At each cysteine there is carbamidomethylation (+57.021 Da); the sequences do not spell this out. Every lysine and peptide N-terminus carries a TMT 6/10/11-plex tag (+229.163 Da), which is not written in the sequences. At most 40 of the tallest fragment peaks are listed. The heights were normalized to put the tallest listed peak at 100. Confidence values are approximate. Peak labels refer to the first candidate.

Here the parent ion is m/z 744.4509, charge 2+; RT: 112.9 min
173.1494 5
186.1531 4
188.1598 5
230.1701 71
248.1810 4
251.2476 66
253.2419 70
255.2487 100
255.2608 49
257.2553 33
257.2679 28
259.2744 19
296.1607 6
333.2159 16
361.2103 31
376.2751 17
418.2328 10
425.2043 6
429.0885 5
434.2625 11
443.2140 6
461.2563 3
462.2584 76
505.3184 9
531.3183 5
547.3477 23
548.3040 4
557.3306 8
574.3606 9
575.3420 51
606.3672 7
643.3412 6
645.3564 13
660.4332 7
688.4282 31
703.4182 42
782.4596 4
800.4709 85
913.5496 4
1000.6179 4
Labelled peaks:
230.1701  whole tag
296.1607  internal-PPT
333.2159  a1
361.2103  b1
376.2751  y1
425.2043  internal-PPTE
434.2625  a2
462.2584  b2
505.3184  y2
547.3477  a3
557.3306  b3-H2O
575.3420  b3
606.3672  y3
660.4332  a4
688.4282  b4
703.4182  y4
782.4596  y5-H2O
800.4709  y5
913.5496  y6
Candidates, best first: {"MTILPPTEK": "firm"}
Modified residues: only the fixed ones; Chemical formula: C62[13C]8H120N12[15N]2O18S; Precursor mass error: +2.5 ppm; Matched intensity: 53%; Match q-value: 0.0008; Protein: alanine transaminase (A0A3Q2CKY3); Measured neutral mass: 1486.887 Da; Residues whose order the peaks leave open: none

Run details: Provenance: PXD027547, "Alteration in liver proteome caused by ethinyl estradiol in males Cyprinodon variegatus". Biological source: Cyprinodon variegatus. The sample: run type: fraction series; material: liver; sex: male; TMT mix: 5 ethinyl estradiol 100 ng/L pools and 5 solvent control (DMSO) pools; time: 7 days exposure. The digesting enzyme was trypsin. MS/MS acquired on LTQ Orbitrap Elite.